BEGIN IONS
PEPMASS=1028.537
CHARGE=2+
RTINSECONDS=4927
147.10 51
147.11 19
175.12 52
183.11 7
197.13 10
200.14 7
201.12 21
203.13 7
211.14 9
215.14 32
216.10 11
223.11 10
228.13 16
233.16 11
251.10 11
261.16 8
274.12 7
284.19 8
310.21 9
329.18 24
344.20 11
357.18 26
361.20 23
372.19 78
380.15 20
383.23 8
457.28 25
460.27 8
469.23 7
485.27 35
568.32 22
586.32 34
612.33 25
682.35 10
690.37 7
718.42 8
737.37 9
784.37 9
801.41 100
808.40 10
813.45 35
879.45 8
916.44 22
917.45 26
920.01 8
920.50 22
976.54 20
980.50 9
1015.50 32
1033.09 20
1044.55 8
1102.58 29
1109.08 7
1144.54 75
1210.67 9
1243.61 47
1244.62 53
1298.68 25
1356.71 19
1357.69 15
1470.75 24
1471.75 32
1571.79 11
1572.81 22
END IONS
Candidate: (pyro)-QFLLTNLVEVDGHFVWR [99%]
Molecular formula: C98H142N24O25
Theoretical neutral mass: 2055.0578 Da
Share of listed intensity explained: 65%
Cleavages seen: 12 of 16
Order taken from the database: Q1-L3, G12-F14
Fragment ions:
* 175.12 = y1
* 361.20 = y2
* 460.27 = y3
* 801.41 = y6
* 916.44 = y7
* 1015.50 = y8
* 1144.54 = y9
* 1243.61 = y10
* 1356.71 = y11
* 1470.75 = y12
* 1571.79 = y13
* 372.19 = b3
* 485.27 = b4
* 586.32 = b5
* 813.45 = b7
* 568.32 = b5-H2O
* 682.35 = b6-H2O
* 344.20 = a3
* 457.28 = a4
* 197.13 = LT-H2O internal
* 200.14 = NL-CO internal
* 215.14 = LT internal
* 216.10 = TN internal
* 228.13 = NL internal
* 233.16 = FL-CO internal
* 261.16 = FL internal
* 329.18 = LTN internal
* 917.45 = y7 M+1
* 1244.62 = y10 M+1
* 1471.75 = y12 M+1

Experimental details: The origin of the sample is Sus scrofa domesticus. Sample conditions: material: heart tissue (left ventricle); treatment: control (normobaric ventilation); extract: Triton X-100 soluble supernatant. Cleavage enzyme: trypsin. Mass spectrometer: Q Exactive. Fragmentation method: HCD.